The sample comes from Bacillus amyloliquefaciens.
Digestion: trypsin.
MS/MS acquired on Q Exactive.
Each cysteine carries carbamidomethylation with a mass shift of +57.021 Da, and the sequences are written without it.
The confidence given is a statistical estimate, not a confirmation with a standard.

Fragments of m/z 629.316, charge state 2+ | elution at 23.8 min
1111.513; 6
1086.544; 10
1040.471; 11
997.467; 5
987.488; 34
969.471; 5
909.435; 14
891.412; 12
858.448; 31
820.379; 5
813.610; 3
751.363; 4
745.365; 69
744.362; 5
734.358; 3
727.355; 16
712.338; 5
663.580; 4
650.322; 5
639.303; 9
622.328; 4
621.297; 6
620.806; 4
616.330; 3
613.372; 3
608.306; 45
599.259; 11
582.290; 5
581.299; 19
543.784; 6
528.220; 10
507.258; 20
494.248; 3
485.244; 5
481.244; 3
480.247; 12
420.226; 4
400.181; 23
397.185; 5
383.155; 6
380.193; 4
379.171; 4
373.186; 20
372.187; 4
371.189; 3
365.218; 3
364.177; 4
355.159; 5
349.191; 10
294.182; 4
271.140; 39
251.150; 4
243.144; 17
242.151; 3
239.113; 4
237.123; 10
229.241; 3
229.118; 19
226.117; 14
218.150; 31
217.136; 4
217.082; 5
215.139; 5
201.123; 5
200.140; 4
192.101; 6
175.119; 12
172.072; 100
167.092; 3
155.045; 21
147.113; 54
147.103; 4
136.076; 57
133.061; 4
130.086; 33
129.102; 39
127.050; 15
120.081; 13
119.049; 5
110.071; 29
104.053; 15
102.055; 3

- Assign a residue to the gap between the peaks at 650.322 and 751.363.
  Between the peaks lies a gap of 101.041, matching threonine (T), for which the residue mass is 101.048.

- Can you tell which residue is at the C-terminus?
  Lysine [K].

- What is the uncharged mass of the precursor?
  M = (m/z − 1.00728) × 2 = 1256.617 Da.

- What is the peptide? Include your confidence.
  GNVEIHTSAMAK
Posterior probability: 0.99
Could also be: nothing close

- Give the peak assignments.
  102.055 → imm E
104.053 → imm M
110.071 → imm H
129.102 → y1-H2O
130.086 → y1-NH3
147.113 → y1
155.045 → b2-NH3
172.072 → b2
200.140 → y2-H2O
201.123 → y2-NH3
218.150 → y2
229.118 → internal VE
239.113 → internal HT
243.144 → a3
251.150 → internal IH
271.140 → b3
349.191 → y3
364.177 → y7-H2O++
372.187 → a4
373.186 → y7++
380.193 → internal EIH
383.155 → b4-NH3
400.181 → b4
420.226 → y4
485.244 → y9-H2O++
494.248 → y9++
507.258 → y5
543.784 → y10++
608.306 → y6
620.806 → precursor-NH3++
622.328 → a6
650.322 → b6
727.355 → y7-H2O
745.365 → y7
751.363 → b7
820.379 → b8-H2O
858.448 → y8
909.435 → b9
969.471 → y9-H2O
987.488 → y9
1040.471 → b10
1086.544 → y10
1111.513 → b11

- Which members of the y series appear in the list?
  y1, y2, y3, y4, y5, y6, y7, y8, y9 and y10.

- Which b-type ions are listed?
  b2, b3, b4, b6, b7, b9, b10 and b11.

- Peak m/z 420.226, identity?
  m/z 420.226 is labelled y4, which refers to the last 4 residues (AMAK), charge 1+.